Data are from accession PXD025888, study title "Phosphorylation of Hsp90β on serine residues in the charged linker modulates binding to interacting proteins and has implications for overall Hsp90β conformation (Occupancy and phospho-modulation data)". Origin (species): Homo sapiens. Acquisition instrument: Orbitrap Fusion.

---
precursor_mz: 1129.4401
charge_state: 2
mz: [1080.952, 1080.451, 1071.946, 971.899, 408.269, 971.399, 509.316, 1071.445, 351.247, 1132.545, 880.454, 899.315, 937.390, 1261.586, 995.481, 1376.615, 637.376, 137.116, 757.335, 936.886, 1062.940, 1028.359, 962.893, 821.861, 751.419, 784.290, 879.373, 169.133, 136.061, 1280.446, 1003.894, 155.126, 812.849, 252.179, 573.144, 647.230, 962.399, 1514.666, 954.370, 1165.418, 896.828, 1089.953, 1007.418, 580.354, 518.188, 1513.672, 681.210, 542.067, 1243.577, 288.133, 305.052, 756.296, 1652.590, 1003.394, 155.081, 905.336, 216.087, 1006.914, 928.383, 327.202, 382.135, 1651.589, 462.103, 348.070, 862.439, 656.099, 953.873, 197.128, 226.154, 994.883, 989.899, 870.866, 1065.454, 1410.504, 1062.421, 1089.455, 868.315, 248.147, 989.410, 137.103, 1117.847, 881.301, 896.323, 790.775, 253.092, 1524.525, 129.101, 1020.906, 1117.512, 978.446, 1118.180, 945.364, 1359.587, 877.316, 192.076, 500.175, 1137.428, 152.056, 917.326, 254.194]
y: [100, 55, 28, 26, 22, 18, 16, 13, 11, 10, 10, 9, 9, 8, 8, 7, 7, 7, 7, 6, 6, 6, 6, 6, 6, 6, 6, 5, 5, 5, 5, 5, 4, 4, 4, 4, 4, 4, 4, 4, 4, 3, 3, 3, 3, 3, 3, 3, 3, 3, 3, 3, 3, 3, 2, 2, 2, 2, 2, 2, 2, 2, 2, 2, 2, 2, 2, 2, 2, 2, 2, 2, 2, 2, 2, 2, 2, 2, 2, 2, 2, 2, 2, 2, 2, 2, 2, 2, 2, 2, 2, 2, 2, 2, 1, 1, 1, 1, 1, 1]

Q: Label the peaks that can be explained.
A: y1 +K(+8) at 155.126, y2 +V at 254.194, y3 +P at 351.247, y4 +G at 408.269, y5 +T at 509.316, y6 +A at 580.354, y7 +G at 637.376, y8 +N at 751.419, y9 +E at 880.454, y10 +D at 995.481, y11 +H at 1132.545, y12 +E at 1261.586, y13 +D at 1376.615, y14 +H at 1513.672, y14^2 at 757.335, y15^2 +E at 821.861, y16^2 +D at 879.373, y17^2 +D at 936.886, y1-H2O at 137.116, y12-H2O at 1243.577, y13-NH3 at 1359.587, y15-H2O^2 at 812.849, y16-NH3^2 at 870.866, y17-NH3^2 at 928.383, y18-H3PO4^2 at 971.399, y19-H3PO4^2 at 1006.914, b3-H3PO4 at 288.133, b5-H3PO4 at 518.188, b6-H3PO4 at 647.230, b7-H3PO4 at 784.290, b8-H3PO4 at 899.315, b9-H3PO4 at 1028.359, b10-H3PO4 at 1165.418, b11-H3PO4 at 1280.446, b14-H3PO4^2 at 790.775, b15-H3PO4 at 1651.589, b17-H3PO4^2 at 905.336, b19-H3PO4^2 at 1003.394, p-H3PO4^2 at 1080.451, int(GP) at 155.081, int(PV-CO) at 169.133, int(PV) at 197.128, int(HD) at 253.092, int(DEH) at 382.135, y17^2+i at 937.390, y18-H3PO4^2+i at 971.899, b19-H3PO4^2+i at 1003.894, y19-H3PO4^2+i at 1007.418, p-H3PO4^2+i at 1080.952, y14+i at 1514.666, b15-H3PO4+i at 1652.590

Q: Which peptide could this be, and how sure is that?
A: FAS(ph)DDEHDEHDENGATGPVK(+8) [firm, 99%]

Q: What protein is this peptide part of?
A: Lupus La protein (SSB, P05455), residues 364 to 383.

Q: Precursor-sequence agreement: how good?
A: The expected m/z is 1129.4417, making the error -1.4 ppm.

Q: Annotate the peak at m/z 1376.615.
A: m/z 1376.615: y13, the last 13 residues (DEHDENGATGPVK), charge 1+.

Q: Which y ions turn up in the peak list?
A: y1, y2, y3, y4, y5, y6, y7, y8, y9, y10, y11, y12, y13, y14, y15, y16 and y17.